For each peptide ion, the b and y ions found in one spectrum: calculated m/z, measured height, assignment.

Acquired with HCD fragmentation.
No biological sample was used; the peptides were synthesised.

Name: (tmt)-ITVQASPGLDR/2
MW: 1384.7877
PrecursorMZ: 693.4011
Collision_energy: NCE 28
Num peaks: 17
175.119 100 y1
290.146 5 y2
343.254 84 b1
444.302 27 b2
522.278 3 y10++
543.370 28 b3
557.304 24 y5
644.336 21 y6
715.373 21 y7
742.466 28 b5
829.498 49 b6
843.432 25 y8
942.500 16 y9
983.572 5 b8
1043.548 63 y10
1096.656 4 b9
1211.683 36 b10

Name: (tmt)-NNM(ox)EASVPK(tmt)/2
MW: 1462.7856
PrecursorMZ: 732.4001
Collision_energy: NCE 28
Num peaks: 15
344.213 8 b1
376.276 4 y1
430.258 6 y6++
458.256 6 b2
473.328 100 y2
572.397 7 y3
605.291 5 b3
659.429 9 y4
730.466 14 y5
734.334 9 b4
805.371 6 b5
859.509 4 y6
892.403 7 b6
991.472 28 b7
1006.544 2 y7

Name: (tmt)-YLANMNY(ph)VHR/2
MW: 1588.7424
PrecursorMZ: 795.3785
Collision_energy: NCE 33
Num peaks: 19
175.119 100 y1
312.178 23 y2
393.234 88 b1
411.246 8 y3
506.318 52 b2
577.355 34 b3
654.276 6 y4
691.398 25 b4
708.323 15 b9++
768.319 12 y5
822.438 12 b5
899.359 15 y6
936.481 13 b6
1013.402 18 y7
1084.439 29 y8
1179.511 14 b7
1197.523 24 y9
1278.579 12 b8
1415.638 11 b9

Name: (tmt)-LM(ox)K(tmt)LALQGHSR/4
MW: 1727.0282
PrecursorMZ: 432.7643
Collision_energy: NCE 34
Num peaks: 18
175.119 30 y1
200.109 13 y3++
228.619 8 y4++
262.151 20 y2
292.649 19 y5++
343.254 17 b1
349.191 4 y6++
399.210 14 y3
424.277 91 b3++
456.231 69 y4
480.819 39 b4++
516.338 100 b5++
572.880 30 b6++
584.290 51 y5
636.909 2 b7++
665.420 4 b8++
697.374 11 y6
768.411 6 y7

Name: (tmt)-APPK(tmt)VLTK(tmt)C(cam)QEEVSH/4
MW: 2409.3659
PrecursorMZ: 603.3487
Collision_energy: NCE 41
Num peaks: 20
156.077 100 y1
243.109 34 y2
301.207 34 b1
342.177 3 y3
398.260 4 b2
426.789 15 b4++
476.323 14 b5++
495.313 1 b3
508.348 7 b8+++
532.865 7 b6++
561.691 6 b9+++
583.389 3 b7++
604.378 9 b10+++
647.392 22 b11+++
690.406 28 b12+++
704.063 1 y14+++
723.429 6 b13+++
752.439 3 b14+++
958.537 3 y12++
970.584 1 b11++

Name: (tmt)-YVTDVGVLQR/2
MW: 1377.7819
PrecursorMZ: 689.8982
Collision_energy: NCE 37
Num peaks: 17
175.119 88 y1
303.178 6 y2
393.234 43 b1
416.262 7 y3
492.302 17 b2
515.330 5 y4
572.352 7 y5
593.350 13 b3
671.420 100 y6
708.377 85 b4
786.447 18 y7
807.445 17 b5
864.466 63 b6
887.495 25 y8
963.535 33 b7
986.563 30 y9
1076.619 16 b8

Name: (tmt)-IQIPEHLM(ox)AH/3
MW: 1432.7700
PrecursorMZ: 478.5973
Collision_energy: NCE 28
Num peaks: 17
156.077 71 y1
227.114 5 y2
312.650 13 y5++
343.254 12 b1
374.149 7 y3
425.697 26 y7++
471.313 100 b2
474.279 30 b6++
487.233 17 y4
530.821 13 b7++
584.397 73 b3
604.339 31 b8++
624.292 23 y5
639.858 18 b9++
753.335 8 y6
810.492 40 b5
850.388 31 y7

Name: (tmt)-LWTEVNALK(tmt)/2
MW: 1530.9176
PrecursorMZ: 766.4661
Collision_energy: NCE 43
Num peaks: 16
343.254 100 b1
376.276 67 y1
489.360 32 y2
529.334 36 b2
560.397 24 y3
630.381 27 b3
674.440 30 y4
759.424 54 b4
773.508 16 y5
858.492 19 b5
902.551 12 y6
972.535 20 b6
1003.599 12 y7
1043.572 15 b7
1156.656 4 b8
1189.678 9 y8

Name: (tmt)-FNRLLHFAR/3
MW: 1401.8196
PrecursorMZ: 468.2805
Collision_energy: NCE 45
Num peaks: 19
175.119 100 y1
246.156 20 y2
265.645 15 y4++
322.187 2 y5++
324.195 34 b3++
377.239 40 b1
380.737 9 b4++
393.224 42 y3
437.279 11 b5++
491.282 27 b2
505.809 10 b6++
530.283 38 y4
579.343 2 b7++
614.861 1 b8++
643.367 22 y5
647.383 5 b3
756.452 14 y6
760.467 4 b4
873.551 6 b5

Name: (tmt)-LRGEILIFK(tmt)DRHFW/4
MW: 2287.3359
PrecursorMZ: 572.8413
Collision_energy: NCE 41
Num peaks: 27
205.097 42 y1
250.181 23 b2++
278.692 4 b3++
343.213 77 b4++
343.254 13 b1
352.166 33 y2
399.755 19 b5++
456.297 50 b6++
489.224 15 y3
499.355 10 b2
510.337 12 b9+++
512.839 33 b7++
548.680 100 b10+++
559.309 8 y6++
586.374 23 b8++
597.337 6 y12+++
600.714 33 b11+++
632.843 27 y7++
645.326 33 y4
685.419 12 b4
689.385 38 y8++
745.927 33 y9++
798.503 8 b5
802.469 12 y10++
822.516 17 b10++
911.588 15 b6
1024.672 6 b7

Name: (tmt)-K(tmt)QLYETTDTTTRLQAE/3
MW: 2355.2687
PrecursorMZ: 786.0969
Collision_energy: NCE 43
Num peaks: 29
148.060 15 y1
219.098 5 y2
294.218 37 b1++
347.156 2 y3
358.247 100 b2++
414.789 61 b3++
460.240 6 y4
496.321 32 b4++
560.842 37 b5++
587.428 19 b1
611.366 14 b6++
616.341 6 y5
661.890 5 b7++
715.487 12 b2
717.389 7 y6
719.403 33 b8++
769.927 3 b9++
818.437 8 y7
820.451 3 b10++
828.571 7 b3
870.975 1 b11++
919.484 35 y8
991.634 2 b4
1034.511 9 y9
1120.677 3 b5
1135.559 7 y10
1236.607 8 y11
1365.649 4 y12
1528.713 2 y13